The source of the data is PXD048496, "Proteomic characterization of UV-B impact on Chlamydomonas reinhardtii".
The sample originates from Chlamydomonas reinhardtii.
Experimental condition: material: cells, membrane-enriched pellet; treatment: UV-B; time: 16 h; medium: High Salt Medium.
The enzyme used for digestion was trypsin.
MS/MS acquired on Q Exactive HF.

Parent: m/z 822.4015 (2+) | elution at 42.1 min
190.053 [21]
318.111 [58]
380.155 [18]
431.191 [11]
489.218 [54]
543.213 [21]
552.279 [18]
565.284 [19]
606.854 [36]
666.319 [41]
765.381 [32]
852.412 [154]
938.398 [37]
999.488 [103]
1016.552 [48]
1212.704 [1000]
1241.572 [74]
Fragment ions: y4 (565.284); y5 (666.319); y6 (765.381); y7 (852.412); y8 (999.488); y10 (1241.572)
Candidate: TLSTNQFSVTENFR
Confidence in the match: 0.90
Modified residues: none
Precursor mass error: -4.0 ppm
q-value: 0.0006
From protein: Endoplasmic reticulum-Golgi intermediate compartment protein 3 (CHLRE_13g579850v5, A0A2K3D097)
Position in protein: 338-351
Species: Chlamydomonas reinhardtii
Residues the ladder does not order: T1-T4, N5-Q6, E11-R14